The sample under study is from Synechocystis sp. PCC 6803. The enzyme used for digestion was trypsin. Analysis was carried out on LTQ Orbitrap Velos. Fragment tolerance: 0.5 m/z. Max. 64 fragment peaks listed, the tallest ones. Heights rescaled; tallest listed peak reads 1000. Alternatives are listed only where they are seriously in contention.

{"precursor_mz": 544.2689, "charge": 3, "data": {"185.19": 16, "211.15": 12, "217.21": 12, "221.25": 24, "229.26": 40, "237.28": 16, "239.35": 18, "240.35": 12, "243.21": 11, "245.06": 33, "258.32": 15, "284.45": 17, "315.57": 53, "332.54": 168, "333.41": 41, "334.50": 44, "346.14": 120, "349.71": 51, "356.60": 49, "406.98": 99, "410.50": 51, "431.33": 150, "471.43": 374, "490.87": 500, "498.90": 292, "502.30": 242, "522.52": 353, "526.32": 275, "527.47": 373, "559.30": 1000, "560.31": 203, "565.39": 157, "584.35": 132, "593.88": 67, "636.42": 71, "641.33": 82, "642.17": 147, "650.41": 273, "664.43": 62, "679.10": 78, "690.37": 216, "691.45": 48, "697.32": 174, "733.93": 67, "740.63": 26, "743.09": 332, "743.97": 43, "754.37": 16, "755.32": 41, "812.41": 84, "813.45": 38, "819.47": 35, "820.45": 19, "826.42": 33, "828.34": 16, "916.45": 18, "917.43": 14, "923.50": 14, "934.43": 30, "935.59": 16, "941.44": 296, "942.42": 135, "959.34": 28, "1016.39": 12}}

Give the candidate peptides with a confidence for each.
THTLMLDEMGGIGQK (prob. 99%)

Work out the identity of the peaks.
346.14 is y7++, 406.98 is b7++, 410.50 is y8++, 471.43 is b8++, 502.30 is y5+, 559.30 is y6+, 560.31 is y6+ isotope, 565.39 is b10++, 584.35 is b5+, 593.88 is b11++, 641.33 is b12-H2O++, 650.41 is b12++, 679.10 is b13++, 690.37 is y7+, 691.45 is y7+ isotope, 697.32 is b6+ or y13++, 733.93 is b14-H2O++, 743.09 is b14++, 812.41 is b7+, 813.45 is b7+ isotope, 819.47 is y8+, 820.45 is y8+ isotope, 934.43 is y9+, 935.59 is y9+ isotope, 941.44 is b8+, 942.42 is b8+ isotope

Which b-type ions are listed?
b5, b7, b8, b10, b11, b12, b13 and b14.

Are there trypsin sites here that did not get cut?
Zero.

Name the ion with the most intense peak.
The annotation at m/z 559.30 is y6+, which stands for the last 6 residues (GGIGQK), charge 1+.

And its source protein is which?
NAD(P)H-quinone oxidoreductase chain 4-1 (ndhD1, P32421), residues 355 to 369.